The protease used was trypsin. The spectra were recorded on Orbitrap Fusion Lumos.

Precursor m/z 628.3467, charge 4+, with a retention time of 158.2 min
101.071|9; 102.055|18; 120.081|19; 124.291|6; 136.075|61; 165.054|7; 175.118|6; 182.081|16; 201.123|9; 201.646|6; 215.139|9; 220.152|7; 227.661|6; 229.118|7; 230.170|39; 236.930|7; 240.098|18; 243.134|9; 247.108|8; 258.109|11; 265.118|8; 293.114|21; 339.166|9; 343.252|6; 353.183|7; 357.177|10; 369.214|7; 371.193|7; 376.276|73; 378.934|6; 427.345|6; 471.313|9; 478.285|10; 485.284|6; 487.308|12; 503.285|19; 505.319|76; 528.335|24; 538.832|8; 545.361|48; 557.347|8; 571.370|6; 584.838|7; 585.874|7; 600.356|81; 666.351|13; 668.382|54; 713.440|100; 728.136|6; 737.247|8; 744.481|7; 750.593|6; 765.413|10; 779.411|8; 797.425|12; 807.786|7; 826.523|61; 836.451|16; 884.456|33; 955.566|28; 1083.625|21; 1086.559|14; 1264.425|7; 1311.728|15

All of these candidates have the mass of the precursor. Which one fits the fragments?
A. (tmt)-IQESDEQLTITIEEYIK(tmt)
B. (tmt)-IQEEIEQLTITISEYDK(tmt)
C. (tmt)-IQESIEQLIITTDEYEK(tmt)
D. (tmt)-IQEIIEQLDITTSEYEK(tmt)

D: (tmt)-IQEIIEQLDITTSEYEK(tmt).

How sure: 0.99
Identified fragments: 101.071 [Imm-Q], 102.055 [Imm-E], 136.075 [Imm-Y], 201.123 [int LD-CO], 215.139 [int IT], 229.118 [int LD], 230.170 [intact tag], 240.098 [int QE-H2O], 243.134 [int EI], 258.109 [int QE], 265.118 [int EY-CO], 293.114 [int EY], 343.252 [b1], 353.183 [int QEI-H2O], 357.177 [int QLD], 371.193 [int QEI], 376.276 [y1], 471.313 [b2], 487.308 [y2-H2O], 505.319 [y2], 600.356 [b3], 668.382 [y3], 713.440 [b4], 779.411 [y4-H2O], 797.425 [y4], 826.523 [b5], 884.456 [y5], 955.566 [b6], 1083.625 [b7], 1086.559 [y7], 1311.728 [b9]